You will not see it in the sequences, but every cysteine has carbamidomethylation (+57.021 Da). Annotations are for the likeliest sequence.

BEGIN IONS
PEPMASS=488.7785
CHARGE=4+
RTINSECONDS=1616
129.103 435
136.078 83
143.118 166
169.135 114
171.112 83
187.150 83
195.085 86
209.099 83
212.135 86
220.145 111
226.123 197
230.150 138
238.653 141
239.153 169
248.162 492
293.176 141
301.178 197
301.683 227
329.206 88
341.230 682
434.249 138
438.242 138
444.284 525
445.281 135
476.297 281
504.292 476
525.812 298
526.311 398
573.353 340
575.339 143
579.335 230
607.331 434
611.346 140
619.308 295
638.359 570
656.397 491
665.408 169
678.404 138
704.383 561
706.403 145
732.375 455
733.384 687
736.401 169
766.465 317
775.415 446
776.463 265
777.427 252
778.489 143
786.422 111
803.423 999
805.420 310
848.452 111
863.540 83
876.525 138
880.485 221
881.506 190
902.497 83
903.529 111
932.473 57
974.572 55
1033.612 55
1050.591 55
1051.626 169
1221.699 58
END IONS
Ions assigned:
ion	m/z
y2	248.162
y4	444.284
y6	638.359
y7	766.465
y8	880.485
y10	1050.591
y10++	525.812
y11++	575.339
b3	341.230
b4	504.292
b5++	301.178
b6	732.375
b7	803.423
b8	902.497
y1-H2O	129.103
y2-H2O	230.150
a4	476.297
immonium Y	136.078
Best candidate: AIRYPMAVGLNKGHPVTK
Match confidence: 0.99
Molecular formula: C88H146N26O22S; Matched intensity: 42%; Cleavages seen: 11 of 17; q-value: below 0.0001; Precursor neutral mass: 1951.085 Da

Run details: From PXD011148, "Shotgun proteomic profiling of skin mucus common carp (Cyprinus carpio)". Taxonomy: Cyprinus carpio. Digestion enzyme: trypsin. Acquisition was done on TripleTOF 5600.